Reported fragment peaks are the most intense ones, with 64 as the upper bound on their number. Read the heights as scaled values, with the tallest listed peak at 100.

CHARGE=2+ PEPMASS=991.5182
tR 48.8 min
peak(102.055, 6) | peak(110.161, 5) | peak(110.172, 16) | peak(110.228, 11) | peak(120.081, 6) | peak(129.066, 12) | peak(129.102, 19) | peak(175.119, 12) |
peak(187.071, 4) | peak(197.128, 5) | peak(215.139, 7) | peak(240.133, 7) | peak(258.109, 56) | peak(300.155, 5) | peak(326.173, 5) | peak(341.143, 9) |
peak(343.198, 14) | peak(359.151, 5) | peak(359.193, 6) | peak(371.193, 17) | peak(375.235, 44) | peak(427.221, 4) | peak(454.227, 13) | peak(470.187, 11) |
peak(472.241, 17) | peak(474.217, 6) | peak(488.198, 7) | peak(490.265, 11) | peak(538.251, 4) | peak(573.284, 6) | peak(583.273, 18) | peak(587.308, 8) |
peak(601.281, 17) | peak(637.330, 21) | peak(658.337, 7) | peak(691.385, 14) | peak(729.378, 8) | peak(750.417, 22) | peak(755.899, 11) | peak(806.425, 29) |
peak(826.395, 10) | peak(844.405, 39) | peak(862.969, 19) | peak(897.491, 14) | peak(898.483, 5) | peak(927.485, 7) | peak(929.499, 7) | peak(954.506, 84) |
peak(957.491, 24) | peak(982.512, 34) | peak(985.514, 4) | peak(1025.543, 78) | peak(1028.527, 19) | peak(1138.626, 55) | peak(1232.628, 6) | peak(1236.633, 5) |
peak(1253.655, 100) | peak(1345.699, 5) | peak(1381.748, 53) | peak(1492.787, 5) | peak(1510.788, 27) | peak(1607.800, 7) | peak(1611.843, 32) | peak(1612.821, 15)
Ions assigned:
y1+ +R	175.119
y3+ +SL	375.235
y4+ +D	490.265
y5+ +F	637.330
y6+ +L	750.417
y7+ +F	897.491
y8+ +G	954.506
y9+ +A	1025.543
y10+ +L	1138.626
y11+ +D	1253.655
y12+ +K	1381.748
y12++	691.385
y13+ +E	1510.788
y13++	755.899
y14+ +T	1611.843
y14++	806.425
y15++ +I	862.969
y16++ +E	927.485
b2+ +AG	129.066
b3+ +E	258.109
b4+ +I	371.193
b5+ +T	472.241
b6+ +E	601.281
b7+ +K	729.378
b8+ +D	844.405
b9+ +L	957.491
b10+ +A	1028.527
b12+ +GF	1232.628
b13+ +L	1345.699
b15+ +FD	1607.800
y11-NH3+	1236.633
b5-H2O+	454.227
b6-H2O+	583.273
b8-H2O+	826.395
a4+	343.198
a6+	573.284
a9+	929.499
prec-H2O++	982.512
internal GE	187.071
internal IT-H2O	197.128
internal IT	215.139
internal GEI	300.155
internal TEK	359.193
internal TEKD	474.217
immonium E	102.055
immonium F	120.081
Putative peptide: AGEITEKDLAGFLFDSLR - 0.99
Molecular formula: C89H140N22O29
Calculated monoisotopic mass: 1981.0157 Da
Precursor mass error: +3.1 ppm
Intensity explained: 87%
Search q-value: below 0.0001
Protein match: Beta-lactamase domain protein (Celly_2208, F0RFQ4)
Neutral mass: 1981.022 Da
Residues whose order the peaks leave open: A1-G2, S16-L17

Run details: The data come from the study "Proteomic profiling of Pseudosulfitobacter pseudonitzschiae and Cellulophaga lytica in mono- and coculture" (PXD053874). The study covers Cellulophaga lytica and Pseudosulfitobacter pseudonitzschiae. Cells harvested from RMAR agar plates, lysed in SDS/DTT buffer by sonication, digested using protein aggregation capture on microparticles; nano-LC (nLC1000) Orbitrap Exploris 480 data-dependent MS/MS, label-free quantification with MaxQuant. Conditions of this sample: material: cells from agar colonies; medium: RMAR agar (1.2% agar). Digest: trypsin. Peptides were fragmented with HCD and the spectra were recorded on Orbitrap Exploris 480.